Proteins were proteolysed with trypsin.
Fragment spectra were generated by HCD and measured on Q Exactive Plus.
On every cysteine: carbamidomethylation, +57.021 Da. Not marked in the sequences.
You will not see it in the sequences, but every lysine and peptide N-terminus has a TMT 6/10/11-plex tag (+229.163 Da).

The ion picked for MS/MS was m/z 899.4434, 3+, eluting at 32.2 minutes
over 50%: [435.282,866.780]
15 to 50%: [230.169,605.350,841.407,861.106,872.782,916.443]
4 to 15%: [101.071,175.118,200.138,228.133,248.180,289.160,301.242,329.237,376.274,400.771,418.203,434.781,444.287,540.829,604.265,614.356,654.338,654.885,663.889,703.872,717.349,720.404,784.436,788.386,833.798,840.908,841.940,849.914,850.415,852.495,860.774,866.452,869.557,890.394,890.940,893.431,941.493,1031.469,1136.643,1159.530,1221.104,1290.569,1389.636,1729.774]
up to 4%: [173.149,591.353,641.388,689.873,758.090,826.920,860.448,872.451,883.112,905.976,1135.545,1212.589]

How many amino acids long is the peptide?
19 amino acid residues.

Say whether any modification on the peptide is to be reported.
Yes, modified as follows: phosphorylation on S4.

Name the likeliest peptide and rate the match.
VNKS[Phospho]PNEVMQDQALGEENR
Assignment confidence: firm, 99%

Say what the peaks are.
101.07,imm(Q)
175.12,y1
230.17,tag ion
289.16,y2
301.24,a1
329.24,b1
400.77,b3++
418.20,y3
435.28,b4-H3PO4++
540.83,b6-H3PO4++
604.27,y5
605.35,b7-H3PO4++
654.34,b7++
654.89,b8-H3PO4++
703.87,b8++
717.35,y6
720.40,b9-H3PO4++
784.44,b10-H3PO4++
788.39,y7
841.94,b11-H3PO4++
866.78,precursor-H3PO4+++
869.56,b4-H3PO4
890.94,b11++
893.43,precursor-H2O+++
905.98,b12-H3PO4++
916.44,y8
941.49,b13-H3PO4++
1031.47,y9
1135.55,y18-H3PO4++
1159.53,y10
1290.57,y11
1389.64,y12
1729.77,y15